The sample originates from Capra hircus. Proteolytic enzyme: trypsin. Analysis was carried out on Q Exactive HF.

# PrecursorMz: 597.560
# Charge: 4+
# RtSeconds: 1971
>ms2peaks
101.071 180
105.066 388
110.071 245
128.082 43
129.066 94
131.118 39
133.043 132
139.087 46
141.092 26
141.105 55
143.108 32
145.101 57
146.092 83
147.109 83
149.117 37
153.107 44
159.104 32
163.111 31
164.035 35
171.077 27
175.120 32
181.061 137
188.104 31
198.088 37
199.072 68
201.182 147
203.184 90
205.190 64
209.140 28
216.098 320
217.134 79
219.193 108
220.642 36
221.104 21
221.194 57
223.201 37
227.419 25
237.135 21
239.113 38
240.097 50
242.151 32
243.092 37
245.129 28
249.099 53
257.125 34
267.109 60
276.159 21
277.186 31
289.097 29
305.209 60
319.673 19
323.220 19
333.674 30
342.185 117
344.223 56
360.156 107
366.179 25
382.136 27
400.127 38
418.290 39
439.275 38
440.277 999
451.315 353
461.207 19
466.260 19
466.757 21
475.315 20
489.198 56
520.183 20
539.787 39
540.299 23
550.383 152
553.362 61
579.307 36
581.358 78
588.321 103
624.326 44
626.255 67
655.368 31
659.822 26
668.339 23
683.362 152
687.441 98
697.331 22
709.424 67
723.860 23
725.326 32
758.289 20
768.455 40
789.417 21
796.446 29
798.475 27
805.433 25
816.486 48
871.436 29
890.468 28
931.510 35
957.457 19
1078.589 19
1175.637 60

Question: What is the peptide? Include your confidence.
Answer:
1. [iTRAQ8plex]-SQYLQQC[Carbamidomethyl]PFDEHVK[iTRAQ8plex] (secure, 99%)

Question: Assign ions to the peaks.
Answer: Q immonium 101.071; H immonium 110.071; C(cam) immonium 133.043; tag ion 305.209; y3++ 344.223; int. PFD 360.156; int. DEH 382.136; y1+ 451.315; y5++ 466.260; int. PFDE 489.198; int. C[Carbamidomethyl]PFD 520.183; y6++ 539.787; y2+ 550.383; y7-H2O++ 579.307; y7++ 588.321; int. PFDEH 626.255; a3+ 655.368; y8-NH3++ 659.822; y8++ 668.339; b3+ 683.362; y3+ 687.441; y9-NH3++ 723.860; int. PFDEHV 725.326; a4+ 768.455; b4+ 796.446; y4-H2O+ 798.475; y4+ 816.486; y5+ 931.510; y6+ 1078.589; y7+ 1175.637